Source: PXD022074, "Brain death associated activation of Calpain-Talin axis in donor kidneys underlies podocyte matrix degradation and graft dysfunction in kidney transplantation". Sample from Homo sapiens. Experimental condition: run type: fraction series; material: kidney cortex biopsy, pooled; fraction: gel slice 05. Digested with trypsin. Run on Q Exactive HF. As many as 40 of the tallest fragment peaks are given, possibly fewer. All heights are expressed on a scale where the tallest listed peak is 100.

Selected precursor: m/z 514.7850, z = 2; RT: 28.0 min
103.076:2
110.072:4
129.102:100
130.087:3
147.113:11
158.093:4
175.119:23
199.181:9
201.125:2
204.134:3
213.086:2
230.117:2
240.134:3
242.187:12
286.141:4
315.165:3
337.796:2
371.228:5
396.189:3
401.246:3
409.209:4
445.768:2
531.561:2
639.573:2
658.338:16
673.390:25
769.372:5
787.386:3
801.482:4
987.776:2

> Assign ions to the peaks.
y1	147.11
y2	204.13
y6	658.34
y7	787.39
b2	242.19
b3	371.23
y1-H2O	129.10
y1-NH3	130.09
y3-H2O	315.17
y7-H2O	769.37

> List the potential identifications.
LKEPDIEGK
Estimated confidence: confident
Close rivals: none

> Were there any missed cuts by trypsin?
Missed after K2; count 1.